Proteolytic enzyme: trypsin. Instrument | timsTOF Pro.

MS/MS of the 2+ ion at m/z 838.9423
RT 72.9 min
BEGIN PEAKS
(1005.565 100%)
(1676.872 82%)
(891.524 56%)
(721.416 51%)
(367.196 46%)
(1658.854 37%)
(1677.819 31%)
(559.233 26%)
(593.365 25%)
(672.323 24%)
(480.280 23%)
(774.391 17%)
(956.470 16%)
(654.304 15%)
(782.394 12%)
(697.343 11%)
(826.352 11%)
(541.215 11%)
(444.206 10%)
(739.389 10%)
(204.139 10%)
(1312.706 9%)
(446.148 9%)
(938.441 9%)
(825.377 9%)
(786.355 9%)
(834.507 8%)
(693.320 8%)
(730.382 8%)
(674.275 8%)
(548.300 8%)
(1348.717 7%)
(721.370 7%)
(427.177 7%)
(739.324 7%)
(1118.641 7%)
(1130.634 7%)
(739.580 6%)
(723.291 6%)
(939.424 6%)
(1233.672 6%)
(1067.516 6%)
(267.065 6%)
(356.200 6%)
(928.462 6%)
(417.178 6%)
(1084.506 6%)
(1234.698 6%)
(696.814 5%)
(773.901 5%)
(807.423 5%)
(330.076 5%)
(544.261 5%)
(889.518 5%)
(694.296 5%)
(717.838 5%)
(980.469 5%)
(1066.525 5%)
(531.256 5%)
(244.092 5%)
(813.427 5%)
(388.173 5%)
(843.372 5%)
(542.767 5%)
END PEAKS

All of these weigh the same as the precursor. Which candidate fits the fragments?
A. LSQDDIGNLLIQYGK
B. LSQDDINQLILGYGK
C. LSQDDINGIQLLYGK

Chosen: C (LSQDDINGIQLLYGK). In terms of matched b and y ions, the counts are 13 for A, 11 for B and 18 for C.

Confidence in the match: very strong
Fragment matches: y3 367.196, y4 480.280, y5 593.365, y6 721.416, y7 834.507, y8 891.524, y9 1005.565, y10 1118.641, y11 1233.672, y12 1348.717, y14 2+ 782.394, b4 444.206, b5 559.233, b6 672.323, b7 786.355, b8 843.372, b9 956.470, b10 1084.506, y13-NH3 2+ 730.382, y14-NH3 2+ 773.901, b4-NH3 427.177, b5-H2O 541.215, b6-H2O 654.304, b8-H2O 825.377, b8-NH3 826.352, b9-H2O 938.441, b9-NH3 939.424, b10-H2O 1066.525, b10-NH3 1067.516, a9 928.462, p 1676.872, int(QD) 244.092, int(SQDD) 446.148